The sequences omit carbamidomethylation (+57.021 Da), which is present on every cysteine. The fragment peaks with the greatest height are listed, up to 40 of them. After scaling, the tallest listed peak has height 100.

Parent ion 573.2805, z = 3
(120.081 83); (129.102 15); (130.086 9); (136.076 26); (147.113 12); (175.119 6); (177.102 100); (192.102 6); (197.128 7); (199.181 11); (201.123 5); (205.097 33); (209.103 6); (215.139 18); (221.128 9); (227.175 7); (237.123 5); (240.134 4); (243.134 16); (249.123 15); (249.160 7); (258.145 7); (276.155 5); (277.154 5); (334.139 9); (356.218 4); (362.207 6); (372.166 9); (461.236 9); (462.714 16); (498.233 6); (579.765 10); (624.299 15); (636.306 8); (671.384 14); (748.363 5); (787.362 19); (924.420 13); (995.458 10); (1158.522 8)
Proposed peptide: GFELLYAHYYGQEK
P(correct): 99%
Modifications: none
Calculated monoisotopic mass: 1716.8148 Da
Explained intensity: 87%
Bonds covered: 11 of 13
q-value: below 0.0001
Source protein: N-acetyl-D-glucosamine kinase (nagK, B6EKQ4)
Position in protein: 193-206
Species: Aliivibrio salmonicida
Neutral mass: 1716.820 Da
Labelled peaks:
(120.081 83) "imm(F)"; (129.102 15) "y1-H2O"; (130.086 9) "y1-NH3"; (136.076 26) "imm(Y)"; (147.113 12) "y1"; (175.119 6) "?"; (177.102 100) "a2"; (192.102 6) "?"; (197.128 7) "?"; (199.181 11) "internal LL-CO"; (201.123 5) "?"; (205.097 33) "b2"; (209.103 6) "internal AH"; (215.139 18) "internal EL-CO"; (221.128 9) "?"; (227.175 7) "internal LL"; (237.123 5) "?"; (240.134 4) "?"; (243.134 16) "internal EL"; (249.123 15) "?"; (249.160 7) "internal LY-CO"; (258.145 7) "y2-H2O"; (276.155 5) "y2"; (277.154 5) "internal LY"; (334.139 9) "b3"; (356.218 4) "internal ELL"; (362.207 6) "?"; (372.166 9) "internal YAH"; (461.236 9) "y4"; (462.714 16) "y7^2+"; (498.233 6) "y8^2+"; (579.765 10) "y9^2+"; (624.299 15) "y5"; (636.306 8) "y10^2+"; (671.384 14) "?"; (748.363 5) "y12-H2O^2+"; (787.362 19) "y6"; (924.420 13) "y7"; (995.458 10) "y8"; (1158.522 8) "y9"

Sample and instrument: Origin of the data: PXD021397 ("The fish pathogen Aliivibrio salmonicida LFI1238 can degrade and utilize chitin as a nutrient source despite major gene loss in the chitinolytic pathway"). Sample: Aliivibrio salmonicida LFI1238. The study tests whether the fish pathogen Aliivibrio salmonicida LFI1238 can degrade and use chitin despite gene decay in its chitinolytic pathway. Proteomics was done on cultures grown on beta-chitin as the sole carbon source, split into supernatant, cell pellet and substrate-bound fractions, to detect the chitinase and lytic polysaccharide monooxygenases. The digestion used trypsin. Fragmentation by HCD; spectra measured on Q Exactive.